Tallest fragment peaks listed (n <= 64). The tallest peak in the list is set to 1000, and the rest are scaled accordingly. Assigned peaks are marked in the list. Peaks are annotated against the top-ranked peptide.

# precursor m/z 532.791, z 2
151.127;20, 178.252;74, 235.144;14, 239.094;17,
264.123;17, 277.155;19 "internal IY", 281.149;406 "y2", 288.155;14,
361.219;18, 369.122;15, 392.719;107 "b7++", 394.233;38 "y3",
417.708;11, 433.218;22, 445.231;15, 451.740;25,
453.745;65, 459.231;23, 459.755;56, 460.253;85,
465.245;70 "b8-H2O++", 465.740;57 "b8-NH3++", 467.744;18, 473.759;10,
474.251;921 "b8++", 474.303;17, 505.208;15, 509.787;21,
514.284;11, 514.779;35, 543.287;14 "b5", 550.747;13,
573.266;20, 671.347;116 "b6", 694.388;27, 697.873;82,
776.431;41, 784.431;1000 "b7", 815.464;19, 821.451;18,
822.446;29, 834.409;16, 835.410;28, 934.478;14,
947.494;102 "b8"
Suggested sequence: RLSDAQIYV
Est. probability: 99%
Mods: none | Molecular formula: C47H77N13O15 | Share of listed intensity explained: 75% | Bonds covered: 4 of 8 | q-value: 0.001 | Taxon: Homo sapiens | Precursor neutral mass: 1063.567 Da

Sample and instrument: Species: Homo sapiens. Recorded for this sample: strain: JY cell line. Peptides analyzed as is, no protease digest. Fragmentation | CID.